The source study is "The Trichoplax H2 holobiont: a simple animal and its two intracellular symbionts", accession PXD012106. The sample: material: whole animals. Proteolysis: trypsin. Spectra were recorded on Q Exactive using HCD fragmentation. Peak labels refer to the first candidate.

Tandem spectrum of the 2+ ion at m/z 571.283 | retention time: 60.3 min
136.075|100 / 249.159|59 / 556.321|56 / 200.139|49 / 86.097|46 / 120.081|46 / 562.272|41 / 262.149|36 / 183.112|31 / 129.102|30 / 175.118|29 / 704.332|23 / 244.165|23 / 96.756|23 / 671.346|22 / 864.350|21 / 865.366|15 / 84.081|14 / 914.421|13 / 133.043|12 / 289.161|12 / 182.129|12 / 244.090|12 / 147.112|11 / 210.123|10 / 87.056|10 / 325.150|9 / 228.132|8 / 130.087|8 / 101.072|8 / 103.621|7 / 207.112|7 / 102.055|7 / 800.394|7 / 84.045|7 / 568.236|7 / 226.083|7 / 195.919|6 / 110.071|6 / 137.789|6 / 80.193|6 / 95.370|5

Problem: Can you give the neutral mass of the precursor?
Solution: First m/z − 1.00728, then × 2: 1140.551 Da.

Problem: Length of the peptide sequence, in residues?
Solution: Residue count: 10.

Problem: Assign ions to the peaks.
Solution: y1 +R = 175.118, y2 +N = 289.161, y5 +GPL = 556.321, y6 +D = 671.346, y7 +E = 800.394, y8 +N = 914.421, b2 +QV = 228.132, b2-18 = 210.123, b3-17 = 325.150, b5-18 = 568.236, a1 = 101.072, a2 = 200.139, parent-18^2+ = 562.272, imm(E-18) = 84.045, imm(L/I) = 86.097, imm(N) = 87.056, imm(E) = 102.055

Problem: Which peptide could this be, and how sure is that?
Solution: QVNEDGPLNR, 99%